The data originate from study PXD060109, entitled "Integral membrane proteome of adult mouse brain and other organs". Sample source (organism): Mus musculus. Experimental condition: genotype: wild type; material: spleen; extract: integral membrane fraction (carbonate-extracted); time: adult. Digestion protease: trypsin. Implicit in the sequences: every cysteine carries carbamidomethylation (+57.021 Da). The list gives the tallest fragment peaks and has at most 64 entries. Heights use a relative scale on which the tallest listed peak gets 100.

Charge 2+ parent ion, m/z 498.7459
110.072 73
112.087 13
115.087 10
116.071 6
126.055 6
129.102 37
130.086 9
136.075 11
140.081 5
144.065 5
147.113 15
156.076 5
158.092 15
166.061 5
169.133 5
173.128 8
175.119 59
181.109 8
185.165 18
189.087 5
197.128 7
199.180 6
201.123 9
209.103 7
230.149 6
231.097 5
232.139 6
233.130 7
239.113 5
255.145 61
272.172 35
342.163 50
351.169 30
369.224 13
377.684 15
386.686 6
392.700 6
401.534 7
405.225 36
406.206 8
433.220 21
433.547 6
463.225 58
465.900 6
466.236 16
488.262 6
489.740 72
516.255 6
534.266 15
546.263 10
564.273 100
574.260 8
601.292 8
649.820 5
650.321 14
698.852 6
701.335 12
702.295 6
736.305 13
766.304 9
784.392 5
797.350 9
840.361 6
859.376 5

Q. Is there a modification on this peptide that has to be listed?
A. Yes. Present: cyclisation to pyroglutamate on the N-terminus.

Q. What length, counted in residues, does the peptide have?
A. It contains 10 residues.

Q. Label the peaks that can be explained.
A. y1 +R (175.119) | y2 +G (232.139) | y4 +SS (406.206) | y5 +G (463.225) | y6 +T (564.273) | y7 +H (701.335) | y7 2+ (351.169) | y8 2+ +A (386.686) | b4 (433.220) | b5 +T (534.266) | y1-NH3 (158.092) | y6-H2O (546.263) | y7-H2O 2+ (342.163) | y8-H2O 2+ (377.684) | b5-H2O (516.255) | b6-NH3 (574.260) | a2 (197.128) | a4 (405.225) | prec-H2O 2+ (489.740) | int(AH-CO) (181.109) | int(AH) (209.103) | int(HT) (239.113) | immonium H (110.072) | immonium R-NH3 (112.087)

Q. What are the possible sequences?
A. [Gln->pyro-Glu]-QLAHTGSSGR
Confidence in the match: very high